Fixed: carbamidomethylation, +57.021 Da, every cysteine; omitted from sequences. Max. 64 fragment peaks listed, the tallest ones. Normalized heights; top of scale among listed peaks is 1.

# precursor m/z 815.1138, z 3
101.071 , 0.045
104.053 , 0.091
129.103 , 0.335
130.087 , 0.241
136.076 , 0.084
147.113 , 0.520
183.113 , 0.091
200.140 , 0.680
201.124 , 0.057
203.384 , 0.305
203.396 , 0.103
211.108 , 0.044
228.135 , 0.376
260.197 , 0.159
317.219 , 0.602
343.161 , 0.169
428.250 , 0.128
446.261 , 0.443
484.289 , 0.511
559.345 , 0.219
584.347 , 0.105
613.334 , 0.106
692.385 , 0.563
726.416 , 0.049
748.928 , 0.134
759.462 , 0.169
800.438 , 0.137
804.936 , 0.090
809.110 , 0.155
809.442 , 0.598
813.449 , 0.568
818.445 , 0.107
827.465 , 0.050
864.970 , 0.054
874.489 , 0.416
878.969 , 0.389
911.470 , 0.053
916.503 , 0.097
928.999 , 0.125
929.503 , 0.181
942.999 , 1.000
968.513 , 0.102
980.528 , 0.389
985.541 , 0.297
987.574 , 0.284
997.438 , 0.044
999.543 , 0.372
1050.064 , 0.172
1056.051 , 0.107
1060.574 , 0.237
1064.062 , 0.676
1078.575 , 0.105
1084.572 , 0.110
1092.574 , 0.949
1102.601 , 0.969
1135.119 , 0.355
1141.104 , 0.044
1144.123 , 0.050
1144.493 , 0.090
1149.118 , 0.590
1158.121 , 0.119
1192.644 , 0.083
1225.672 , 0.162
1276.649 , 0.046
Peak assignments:
mz,ion
147.113,y1
260.197,y2
317.219,y3
446.261,y4
559.345,y5
818.445,y7
1060.574,y9
1276.649,y11
980.528,y17(2+)
1144.123,y20(2+)
484.289,b4
613.334,b5
726.416,b6
827.465,b7
584.347,b10(2+)
692.385,b12(2+)
748.928,b13(2+)
813.449,b14(2+)
878.969,b15(2+)
942.999,b16(2+)
999.543,b17(2+)
1064.062,b18(2+)
1092.574,b19(2+)
1149.118,b20(2+)
129.103,y1-H2O
130.087,y1-NH3
428.250,y4-H2O
800.438,y7-H2O
1135.119,y20-H2O(2+)
804.936,b14-NH3(2+)
809.110,parent-H2O(3+)
809.442,parent-NH3(3+)
101.071,immonium Q
104.053,immonium M
Leading candidate: RVLDELTLARTDLEMQIEGLK
Match confidence: very strong
Could also be: n/a
PTMs: none
Chemical formula: C105H183N29O35S
Precursor mass error: +1.8 ppm
Cleavages seen: 15 of 20
Neutral mass: 2442.320 Da
Order not shown by the fragments: V2-D4, L8-R10, T11-D12

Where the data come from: Sample: Homo sapiens. Sample details: material: saliva; clinical group: healthy. The digestion used trypsin. Dissociation method: HCD.